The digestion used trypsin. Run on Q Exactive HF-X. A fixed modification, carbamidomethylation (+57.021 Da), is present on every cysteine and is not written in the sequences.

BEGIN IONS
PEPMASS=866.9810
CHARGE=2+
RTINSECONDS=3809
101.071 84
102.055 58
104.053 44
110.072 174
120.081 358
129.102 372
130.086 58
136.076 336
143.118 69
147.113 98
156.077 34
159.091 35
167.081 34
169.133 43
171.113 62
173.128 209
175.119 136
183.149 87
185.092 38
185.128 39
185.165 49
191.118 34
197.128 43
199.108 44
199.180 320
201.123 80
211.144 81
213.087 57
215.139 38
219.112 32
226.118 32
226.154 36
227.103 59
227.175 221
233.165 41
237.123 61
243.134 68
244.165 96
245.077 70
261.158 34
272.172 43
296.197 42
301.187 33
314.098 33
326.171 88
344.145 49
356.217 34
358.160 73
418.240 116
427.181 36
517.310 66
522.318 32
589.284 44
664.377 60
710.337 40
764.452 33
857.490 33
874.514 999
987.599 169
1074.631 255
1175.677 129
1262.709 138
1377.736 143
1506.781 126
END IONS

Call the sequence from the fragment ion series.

The precursor m/z of 866.9810 at charge 2+ translates to a neutral mass of 1731.947 Da.

y ladder, read from the C-terminal end, beginning with water plus a proton (19.018):
y1 175.119: +156.101 = R
y? 418.240: +243.121 = a mass that would fit D + K, or R + S
y? 517.310: +99.070 = V
y? 664.377: +147.067 = F
y? 874.514: +210.137 = a mass that would fit L/I + P
y? 987.599: +113.085 = L/I
y? 1074.631: +87.032 = S
y? 1175.677: +101.046 = T
y? 1262.709: +87.032 = S
y? 1377.736: +115.027 = D
y? 1506.781: +129.045 = E
From the last y ion up to MH+: 226.17 = maybe L/I + L/I

b series, read from the N-terminus, starting from a proton (1.007):
b2 227.175: +226.168 = maybe L/I + L/I
b3 356.217: +129.042 = E

Result: <226.168>EDSTSL<210.137>FV<243.121>R, incomplete where a mass is shown. L = Leu or Ile.

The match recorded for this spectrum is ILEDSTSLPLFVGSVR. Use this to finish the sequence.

IL weighs 226.168, for the gap of 226.168.
PL weighs 210.137, for the gap of 210.137.
GSV weighs 243.122, for the gap of 243.121.
Calculated mass 1731.941 Da; observed 1731.947 Da.

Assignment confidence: 99%
Fragment assignments: 102.055 (imm. E), 120.081 (imm. F), 173.128 (int SL-CO), 175.119 (y(1)), 183.149 (int LP-CO), 199.180 (a(2)), 201.123 (int SL), 211.144 (int LP), 215.139 (int LE-CO), 227.175 (b(2)), 233.165 (int LF-CO), 243.134 (int LE), 245.077 (int ED), 261.158 (int LF), 356.217 (b(3)), 358.160 (int LED), 418.240 (y(4)), 517.310 (y(5)), 664.377 (y(6)), 857.490 (y(8)-NH3), 874.514 (y(8)), 987.599 (y(9)), 1074.631 (y(10)), 1175.677 (y(11)), 1262.709 (y(12)), 1377.736 (y(13)), 1506.781 (y(14))